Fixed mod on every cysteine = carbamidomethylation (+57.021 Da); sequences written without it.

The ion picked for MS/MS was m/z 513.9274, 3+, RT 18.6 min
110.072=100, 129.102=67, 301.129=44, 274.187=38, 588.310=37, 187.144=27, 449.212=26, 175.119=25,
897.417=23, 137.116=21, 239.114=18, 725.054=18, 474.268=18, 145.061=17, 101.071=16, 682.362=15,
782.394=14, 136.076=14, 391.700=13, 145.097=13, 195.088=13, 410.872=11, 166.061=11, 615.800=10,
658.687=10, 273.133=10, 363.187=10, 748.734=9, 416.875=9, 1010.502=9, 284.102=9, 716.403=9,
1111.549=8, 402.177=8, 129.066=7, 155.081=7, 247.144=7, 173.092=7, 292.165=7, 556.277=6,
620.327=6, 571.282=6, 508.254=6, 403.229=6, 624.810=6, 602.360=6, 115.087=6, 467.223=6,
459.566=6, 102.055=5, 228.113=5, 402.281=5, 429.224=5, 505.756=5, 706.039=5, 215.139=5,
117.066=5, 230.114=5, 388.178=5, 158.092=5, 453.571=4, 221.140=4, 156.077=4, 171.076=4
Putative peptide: KYHTIN[Deamidated]GHNAEVR
Reliability: 0.99
Modified residues: deamidation on N6
Chemical formula: C66H102N22O21
Calculated mass: 1538.7590 Da
Precursor error: +0.9 ppm
Taxon: Homo sapiens
Precursor neutral mass: 1538.760 Da
Annotated peaks:
| m/z | ion |
|---|---|
| 175.119 | y1 |
| 274.187 | y2 |
| 403.229 | y3 |
| 474.268 | y4 |
| 588.310 | y5 |
| 363.187 | y6^2+ |
| 782.394 | y7 |
| 391.700 | y7^2+ |
| 897.417 | y8 |
| 449.212 | y8^2+ |
| 1010.502 | y9 |
| 505.756 | y9^2+ |
| 1111.549 | y10 |
| 556.277 | y10^2+ |
| 624.810 | y11^2+ |
| 416.875 | y11^3+ |
| 292.165 | b2 |
| 429.224 | b3 |
| 158.092 | y1-NH3 |
| 571.282 | y5-NH3 |
| 615.800 | y11-H2O^2+ |
| 508.254 | parent-NH3^3+ |
| 187.144 | internal-TI-CO |
| 195.088 | internal-GH |
| 215.139 | internal-TI |
| 239.114 | internal-HT |
| 273.133 | internal-YH-CO |
| 301.129 | internal-YH |
| 402.177 | internal-YHT |
| 467.223 | internal-HTIN[Deamidated] |
| 102.055 | E immonium |
| 110.072 | H immonium |
| 136.076 | Y immonium |

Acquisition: Sample from Homo sapiens. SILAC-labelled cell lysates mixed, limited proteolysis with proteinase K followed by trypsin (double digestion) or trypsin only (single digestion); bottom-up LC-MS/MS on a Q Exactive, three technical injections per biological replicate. Conditions of this sample: strain: MCF-7; material: cell lysate; method: SILAC, Q Exactive; silac pair: MCF-7 vs MCF-7 control. Dissociation method: HCD.